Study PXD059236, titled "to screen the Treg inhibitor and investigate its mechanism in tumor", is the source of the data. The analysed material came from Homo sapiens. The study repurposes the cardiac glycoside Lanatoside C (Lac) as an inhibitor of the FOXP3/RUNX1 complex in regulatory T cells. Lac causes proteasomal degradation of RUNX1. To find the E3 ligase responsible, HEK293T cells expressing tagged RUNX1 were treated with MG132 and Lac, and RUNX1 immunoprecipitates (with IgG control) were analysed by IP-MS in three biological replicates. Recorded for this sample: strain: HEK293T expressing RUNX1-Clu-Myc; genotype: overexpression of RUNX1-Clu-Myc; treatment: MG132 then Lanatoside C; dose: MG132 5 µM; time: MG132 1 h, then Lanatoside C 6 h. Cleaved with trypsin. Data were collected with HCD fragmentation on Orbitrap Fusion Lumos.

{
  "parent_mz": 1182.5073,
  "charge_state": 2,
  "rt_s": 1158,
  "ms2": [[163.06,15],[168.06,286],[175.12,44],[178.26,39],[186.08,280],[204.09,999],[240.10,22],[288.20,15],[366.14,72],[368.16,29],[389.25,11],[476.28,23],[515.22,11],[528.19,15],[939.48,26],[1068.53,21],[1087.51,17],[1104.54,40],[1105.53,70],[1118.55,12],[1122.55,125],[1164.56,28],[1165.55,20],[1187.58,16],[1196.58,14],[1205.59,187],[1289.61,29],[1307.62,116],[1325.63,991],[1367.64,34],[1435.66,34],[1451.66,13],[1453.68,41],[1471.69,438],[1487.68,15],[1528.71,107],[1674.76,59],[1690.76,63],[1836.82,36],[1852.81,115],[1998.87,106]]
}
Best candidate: EQQFN(+1241.45)STIR
Chance of being right: 0.90
Mods: an N-glycan of composition HexNAc3Hex3Fuc1 on N5
Error: -0.4 ppm
Bond coverage: 4 of 8
Precursor neutral mass: 2363.000 Da
Residues whose order the peaks leave open: E1-N5
Fragment ions:
- 175.12: y(1)
- 288.20: y(2)
- 389.25: y(3)
- 476.28: y(4)
- 240.10: b(2)-H2O
- 368.16: b(3)-H2O
- 515.22: b(4)-H2O
- 168.06: HexNAc-2H2O
- 186.08: HexNAc-H2O
- 204.09: HexNAc
- 366.14: HexHexNAc
- 528.19: Hex2HexNAc
- 1122.55: Y0
- 1325.63: Y1
- 1471.69: Y1+Fuc
- 1528.71: Y2
- 1674.76: Y2+Fuc
- 1690.76: Y3
- 1852.81: Y4